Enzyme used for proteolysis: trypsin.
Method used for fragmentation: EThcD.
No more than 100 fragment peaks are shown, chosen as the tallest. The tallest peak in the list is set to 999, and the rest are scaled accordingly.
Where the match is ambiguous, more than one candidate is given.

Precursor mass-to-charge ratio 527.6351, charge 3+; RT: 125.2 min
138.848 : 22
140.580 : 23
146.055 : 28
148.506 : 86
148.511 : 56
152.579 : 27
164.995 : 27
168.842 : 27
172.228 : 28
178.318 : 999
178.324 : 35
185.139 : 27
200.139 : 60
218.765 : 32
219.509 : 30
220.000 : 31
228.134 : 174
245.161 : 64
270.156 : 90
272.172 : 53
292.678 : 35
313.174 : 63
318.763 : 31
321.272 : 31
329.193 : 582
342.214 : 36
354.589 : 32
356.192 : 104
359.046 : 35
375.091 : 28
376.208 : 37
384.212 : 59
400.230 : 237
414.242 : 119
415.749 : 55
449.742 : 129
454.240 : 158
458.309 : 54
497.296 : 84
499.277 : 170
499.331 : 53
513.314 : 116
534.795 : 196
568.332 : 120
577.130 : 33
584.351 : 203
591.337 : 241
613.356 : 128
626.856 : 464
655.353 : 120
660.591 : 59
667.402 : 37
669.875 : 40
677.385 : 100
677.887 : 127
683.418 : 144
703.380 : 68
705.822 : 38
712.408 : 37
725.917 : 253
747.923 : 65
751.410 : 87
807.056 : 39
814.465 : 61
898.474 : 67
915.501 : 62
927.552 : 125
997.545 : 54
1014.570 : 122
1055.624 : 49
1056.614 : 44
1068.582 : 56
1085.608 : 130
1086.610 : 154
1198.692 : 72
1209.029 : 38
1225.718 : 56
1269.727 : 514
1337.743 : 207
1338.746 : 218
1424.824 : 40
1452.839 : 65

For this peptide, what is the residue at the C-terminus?
It is arginine (R).

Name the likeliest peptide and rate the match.
NIQPGQLFVALAGPR [0.99]

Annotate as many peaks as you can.
m/z 200.139: a2
m/z 228.134: b2
m/z 245.161: c2
m/z 272.172: y2
m/z 292.678: y6²⁺
m/z 313.174: z3
m/z 329.193: y3
m/z 342.214: y7²⁺
m/z 356.192: b3
m/z 384.212: z4
m/z 400.230: y4
m/z 415.749: y8²⁺
m/z 497.296: z5
m/z 513.314: y5
m/z 568.332: z6
m/z 584.351: y6
m/z 613.356: y12²⁺
m/z 655.353: c6
m/z 667.402: z7
m/z 677.385: y13²⁺
m/z 677.887: y13²⁺ isotope
m/z 683.418: y7
m/z 725.917: z14²⁺
m/z 751.410: b7
m/z 814.465: z8
m/z 898.474: b8
m/z 915.501: c8
m/z 927.552: z9
m/z 997.545: b9
m/z 1014.570: c9
m/z 1056.614: z10+H
m/z 1068.582: b10
m/z 1085.608: c10
m/z 1086.610: c10 isotope
m/z 1198.692: c11
m/z 1269.727: c12
m/z 1337.743: z13
m/z 1338.746: z13+H